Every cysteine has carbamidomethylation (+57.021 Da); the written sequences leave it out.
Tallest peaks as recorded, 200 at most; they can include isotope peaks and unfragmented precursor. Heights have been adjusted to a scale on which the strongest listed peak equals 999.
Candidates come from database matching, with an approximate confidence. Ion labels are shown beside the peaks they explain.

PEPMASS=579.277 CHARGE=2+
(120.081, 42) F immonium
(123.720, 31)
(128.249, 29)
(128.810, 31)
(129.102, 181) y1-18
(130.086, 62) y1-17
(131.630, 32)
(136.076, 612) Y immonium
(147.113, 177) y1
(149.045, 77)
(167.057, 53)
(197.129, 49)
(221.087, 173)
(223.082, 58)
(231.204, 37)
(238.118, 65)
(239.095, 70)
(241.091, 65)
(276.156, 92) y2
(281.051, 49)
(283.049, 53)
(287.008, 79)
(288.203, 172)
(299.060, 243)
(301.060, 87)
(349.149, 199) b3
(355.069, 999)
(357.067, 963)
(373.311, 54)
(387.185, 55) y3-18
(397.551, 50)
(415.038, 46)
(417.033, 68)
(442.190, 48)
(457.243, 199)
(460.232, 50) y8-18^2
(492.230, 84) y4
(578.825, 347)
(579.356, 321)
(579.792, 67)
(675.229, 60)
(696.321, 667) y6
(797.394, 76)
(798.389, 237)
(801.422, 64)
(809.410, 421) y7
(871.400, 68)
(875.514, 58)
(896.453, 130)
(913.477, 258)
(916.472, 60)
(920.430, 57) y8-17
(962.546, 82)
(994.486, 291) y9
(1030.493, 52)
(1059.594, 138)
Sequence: YGQLGFSEEK
Confidence in the match: confident, 99%
Calculated mass: 1156.5401 Da; Share of listed intensity explained: 34%; Bond coverage: 6 of 9; Protein match: PH, RCC1 and FYVE domains-containing protein 1 (LOC113492955, A0A7E5VE01); Protein positions: 322-331; Precursor neutral mass: 1156.539 Da

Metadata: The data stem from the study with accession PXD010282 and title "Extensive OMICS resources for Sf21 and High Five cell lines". The study's record names Spodoptera frugiperda and Trichoplusia ni. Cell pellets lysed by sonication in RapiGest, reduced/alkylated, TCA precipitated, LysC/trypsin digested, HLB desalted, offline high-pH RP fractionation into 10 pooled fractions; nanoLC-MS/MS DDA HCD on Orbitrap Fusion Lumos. Recorded for this sample: strain: High Five; material: cells; extract: tryptic peptides, high pH reversed-phase prefractionated; method: MaxQuant Andromeda peak list, HCD FTMS. The digesting enzyme was trypsin. Fragments with a clear isotope pattern were recalculated as singly charged ions.